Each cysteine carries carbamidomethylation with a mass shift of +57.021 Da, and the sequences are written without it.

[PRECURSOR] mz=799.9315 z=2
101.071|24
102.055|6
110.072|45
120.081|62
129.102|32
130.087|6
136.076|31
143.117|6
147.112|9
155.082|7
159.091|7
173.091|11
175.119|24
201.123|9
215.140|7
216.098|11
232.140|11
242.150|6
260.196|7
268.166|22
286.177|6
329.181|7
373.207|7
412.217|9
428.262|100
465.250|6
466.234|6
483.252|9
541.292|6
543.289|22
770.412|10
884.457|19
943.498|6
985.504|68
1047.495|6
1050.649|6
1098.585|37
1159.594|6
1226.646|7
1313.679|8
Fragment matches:
y1 +R: 175.119
y2 +G: 232.140
y4 +PV: 428.262
y5 +D: 543.289
y7 +NI: 770.412
y8 +N: 884.457
y9 +T: 985.504
y10 +I: 1098.585
y11 +Q: 1226.646
y12 +S: 1313.679
b2 +AT: 173.091
b3 +L: 286.177
b4 +S: 373.207
y10-NH3++: 541.292
b2-H2O: 155.082
b3-H2O: 268.166
b5-H2O: 483.252
internal-LS: 201.123
internal-TL: 215.140
internal-SQ: 216.098
internal-QI: 242.150
internal-LSQ: 329.181
Q immonium: 101.071
Best hit: ATLSQITNNIDPVGR 0.99
Modifications: none; Monoisotopic mass: 1597.8424 Da; Precursor mass error: +3.8 ppm; Protein: Guanine nucleotide-binding protein G(I)/G(S)/G(T) subunit beta-1 (GNB1, P62873); Location: 28-42; Species: Homo sapiens; Measured neutral mass: 1597.848 Da; Peptide ends: one end was not made by the enzyme; Order taken from the database: A1-T2, N9-I10, P12-V13

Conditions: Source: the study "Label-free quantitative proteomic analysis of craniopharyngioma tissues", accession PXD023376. Sample origin: Homo sapiens. Proteolytic enzyme: trypsin. Spectra were acquired by HCD fragmentation; the instrument was Q Exactive Plus.